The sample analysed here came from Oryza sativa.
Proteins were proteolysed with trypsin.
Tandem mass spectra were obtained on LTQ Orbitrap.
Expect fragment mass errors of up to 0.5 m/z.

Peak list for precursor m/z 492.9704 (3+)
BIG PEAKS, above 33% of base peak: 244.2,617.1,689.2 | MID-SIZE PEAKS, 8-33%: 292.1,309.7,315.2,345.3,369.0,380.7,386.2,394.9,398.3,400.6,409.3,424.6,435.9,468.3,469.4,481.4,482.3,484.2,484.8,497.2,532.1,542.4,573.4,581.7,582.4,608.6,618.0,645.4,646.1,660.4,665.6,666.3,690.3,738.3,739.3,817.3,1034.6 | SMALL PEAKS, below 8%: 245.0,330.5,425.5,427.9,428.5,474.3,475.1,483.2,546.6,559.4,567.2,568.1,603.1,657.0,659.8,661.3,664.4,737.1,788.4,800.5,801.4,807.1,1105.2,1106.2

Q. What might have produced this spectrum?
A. KVGLVYQFNIAPK, almost certain

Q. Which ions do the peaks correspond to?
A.
y2: 244.2
y3: 315.2
y6 2+: 345.3
b7 2+: 394.9
b4: 398.3
y7 2+: 409.3
b8 2+: 468.3
b5: 497.2
y5: 542.4
b11-H2O 2+: 608.6
b11 2+ or y11-NH3 2+: 617.1
b12-H2O 2+: 657.0
b6: 660.4
b6 M+1: 661.3
y6: 689.2
y6 M+1: 690.3
b7: 788.4
y7-NH3: 800.5
y7: 817.3

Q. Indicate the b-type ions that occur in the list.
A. b4, b5, b6, b7 and b8.

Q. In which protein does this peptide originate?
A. Os06g0211300 protein (P0701E03.3-1, A3B9K3), residues 30 to 42.